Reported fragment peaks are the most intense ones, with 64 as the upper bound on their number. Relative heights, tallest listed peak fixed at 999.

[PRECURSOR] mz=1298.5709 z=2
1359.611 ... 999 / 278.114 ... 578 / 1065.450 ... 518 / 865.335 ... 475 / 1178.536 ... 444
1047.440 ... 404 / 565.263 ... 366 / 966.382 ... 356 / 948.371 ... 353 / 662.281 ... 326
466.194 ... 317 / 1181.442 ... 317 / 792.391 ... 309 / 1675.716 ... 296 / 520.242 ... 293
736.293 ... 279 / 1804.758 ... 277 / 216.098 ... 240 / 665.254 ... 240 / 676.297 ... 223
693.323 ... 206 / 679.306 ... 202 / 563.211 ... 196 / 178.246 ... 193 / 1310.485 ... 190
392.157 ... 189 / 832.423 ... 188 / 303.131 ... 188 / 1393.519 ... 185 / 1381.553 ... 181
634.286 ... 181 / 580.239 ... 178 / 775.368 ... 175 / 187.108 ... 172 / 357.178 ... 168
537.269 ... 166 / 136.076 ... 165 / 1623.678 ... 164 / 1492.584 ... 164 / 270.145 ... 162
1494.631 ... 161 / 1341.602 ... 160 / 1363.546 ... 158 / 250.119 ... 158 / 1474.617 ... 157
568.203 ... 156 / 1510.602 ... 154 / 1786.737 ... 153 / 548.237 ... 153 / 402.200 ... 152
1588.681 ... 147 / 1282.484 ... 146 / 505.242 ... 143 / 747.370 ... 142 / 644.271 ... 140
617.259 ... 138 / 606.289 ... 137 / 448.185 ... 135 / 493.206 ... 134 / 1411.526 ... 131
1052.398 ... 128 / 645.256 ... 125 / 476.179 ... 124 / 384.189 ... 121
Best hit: VSTNYNIESNDPAEDDHAETVLY - fairly confident, 90%
Mods: none
Elemental formula: C110H162N28O45
Monoisotopic mass: 2595.1249 Da
Bond coverage: 9 of 22
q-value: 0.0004
Observed mass: 2595.127 Da
Termini: one end was not made by the enzyme
Order taken from the database: V1-S2, T3-N4, N10-D11, P12-D16, H17-Y23
Ions assigned:
y12: 1359.611
b5: 565.263
b6-NH3: 662.281
internal-STNY: 466.194
b7: 792.391
y15: 1675.716
internal-YNIE: 520.242
y16: 1804.758
internal-PAEDDH: 665.254
b6: 679.306
internal-NYN: 392.157
y7: 832.423
internal-STN: 303.131
b7-NH3: 775.368
b2: 187.108
internal-NIE: 357.178
a5: 537.269
Imm-Y: 136.076
b3-H2O: 270.145
y12-H2O: 1341.602
y16-H2O: 1786.737
b5-NH3: 548.237
b4: 402.200
y14: 1588.681
internal-NYNI: 505.242
internal-TNYN: 493.206
b4-H2O: 384.189

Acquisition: The sample analysed here came from Prevotella intermedia ATCC 25611 = DSM 20706. Sample details: strain: ATCC 25611. Protease used: trypsin. Mass spectrometer: Orbitrap Fusion Lumos.